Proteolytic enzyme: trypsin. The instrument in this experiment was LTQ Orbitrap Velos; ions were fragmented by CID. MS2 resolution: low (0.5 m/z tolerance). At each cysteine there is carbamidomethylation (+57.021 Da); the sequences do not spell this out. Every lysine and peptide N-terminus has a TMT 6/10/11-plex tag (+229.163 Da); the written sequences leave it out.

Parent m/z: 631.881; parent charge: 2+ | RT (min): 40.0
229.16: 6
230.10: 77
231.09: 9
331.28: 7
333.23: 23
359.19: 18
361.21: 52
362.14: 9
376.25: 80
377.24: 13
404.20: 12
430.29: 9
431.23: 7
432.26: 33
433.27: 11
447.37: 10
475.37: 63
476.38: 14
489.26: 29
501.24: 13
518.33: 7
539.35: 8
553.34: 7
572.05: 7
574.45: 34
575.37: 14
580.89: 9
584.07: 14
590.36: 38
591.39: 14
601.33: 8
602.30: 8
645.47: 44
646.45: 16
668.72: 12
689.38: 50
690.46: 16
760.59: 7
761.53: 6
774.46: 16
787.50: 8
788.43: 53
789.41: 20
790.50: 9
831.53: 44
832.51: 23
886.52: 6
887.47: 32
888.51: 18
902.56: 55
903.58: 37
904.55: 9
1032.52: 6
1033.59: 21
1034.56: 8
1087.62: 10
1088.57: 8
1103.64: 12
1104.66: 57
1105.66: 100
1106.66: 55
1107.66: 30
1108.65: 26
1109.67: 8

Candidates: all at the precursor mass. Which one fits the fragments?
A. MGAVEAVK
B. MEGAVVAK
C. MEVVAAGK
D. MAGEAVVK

D
The b and y ion matches total 8 for A, 7 for B, 6 for C and 13 for D.

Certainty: near certain, 99%
Labelled peaks: y1 = 376.25, y2 = 475.37, y3 = 574.45, y4 = 645.47, y5 = 774.46, y6 = 831.53, y7 = 902.56, b1 = 361.21, b2 = 432.26, b3 = 489.26, b5 = 689.38, b6 = 788.43, b7 = 887.47, y1-17 = 359.19, b4-17 = 601.33, a1 = 333.23, a2 = 404.20, b1 iso1 = 362.14, y1 iso1 = 377.24, b2 iso1 = 433.27, y2 iso1 = 476.38, y3 iso1 = 575.37, y4 iso1 = 646.45, b5 iso1 = 690.46, b6 iso1 = 789.41, y6 iso1 = 832.51, b7 iso1 = 888.51, y7 iso1 = 903.58